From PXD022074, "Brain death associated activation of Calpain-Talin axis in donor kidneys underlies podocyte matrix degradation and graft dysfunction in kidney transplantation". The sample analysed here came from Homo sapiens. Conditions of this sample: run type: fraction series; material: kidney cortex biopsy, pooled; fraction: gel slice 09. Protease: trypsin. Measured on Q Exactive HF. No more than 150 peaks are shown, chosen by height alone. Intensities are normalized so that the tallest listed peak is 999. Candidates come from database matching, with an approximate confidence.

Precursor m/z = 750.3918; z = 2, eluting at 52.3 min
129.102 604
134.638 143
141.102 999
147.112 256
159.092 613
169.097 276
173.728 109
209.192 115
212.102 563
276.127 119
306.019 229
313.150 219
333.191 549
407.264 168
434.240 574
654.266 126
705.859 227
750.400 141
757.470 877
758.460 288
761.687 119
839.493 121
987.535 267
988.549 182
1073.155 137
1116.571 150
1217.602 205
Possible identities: {"APNTETEPLLTWK": "99%"}
Elemental formula: C68H106N16O22
Error: +1.5 ppm
Organism: Homo sapiens
Neutral mass: 1498.769 Da
Fragment ions: 141.102 a2, 159.092 immonium W, 129.102 y1-H2O, 434.240 y3, 212.102 internal-PN, 333.191 y2, 169.097 b2, 147.112 y1, 705.859 y12-H2O++, 313.150 internal-PNT